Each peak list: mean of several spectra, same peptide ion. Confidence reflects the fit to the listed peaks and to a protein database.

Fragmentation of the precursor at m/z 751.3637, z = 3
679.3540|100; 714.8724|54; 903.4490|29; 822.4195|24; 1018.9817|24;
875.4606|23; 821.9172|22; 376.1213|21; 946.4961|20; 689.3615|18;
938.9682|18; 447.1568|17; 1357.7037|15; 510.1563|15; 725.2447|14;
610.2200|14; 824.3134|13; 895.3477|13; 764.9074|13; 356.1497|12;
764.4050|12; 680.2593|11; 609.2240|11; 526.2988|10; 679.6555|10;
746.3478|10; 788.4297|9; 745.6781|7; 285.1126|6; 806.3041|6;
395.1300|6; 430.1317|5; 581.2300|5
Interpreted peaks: 526.2988 y(4); 689.3615 y(5) +Y; 788.4297 y(6) +V; 875.4606 y(7) +S; 946.4961 y(8) +A; 1357.7037 y(13); 679.3540 y(13)^2; 714.8724 y(14)^2 +A; 764.4050 y(15)^2 +V; 821.9172 y(16)^2 +D; 903.4490 y(17)^2 +Y; 938.9682 y(18)^2 +A; 1018.9817 y(19)^2 +C[Carbamidomethyl]; 679.6555 y(19)^3; 376.1213 b(3) +SQC[Carbamidomethyl]; 447.1568 b(4) +A; 610.2200 b(5) +Y; 725.2447 b(6) +D; 824.3134 b(7) +V; 895.3477 b(8) +A; 430.1317 b(4)-NH3; 806.3041 b(7)-H2O; 745.6781 precursor-NH3^3; 395.1300 C[Carbamidomethyl]AY internal; 510.1563 C[Carbamidomethyl]AYD internal; 764.9074 y(15)^2 iso1; 822.4195 y(16)^2 iso1
Shortlist: {"SQC[Carbamidomethyl]AYDVAPGGSLASVYHLTR": "99%"}
Modifications: carbamidomethylation on C3
Elemental formula: C97H150N28O32S
Calculated monoisotopic mass: 2251.0692 Da
Intensity explained: 91%
From protein: NAD(P)H-quinone oxidoreductase subunit J, chloroplastic (ndhJ, P19124)
Location: 54-74

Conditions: Sample origin: Zea mays. Fragmented by CID.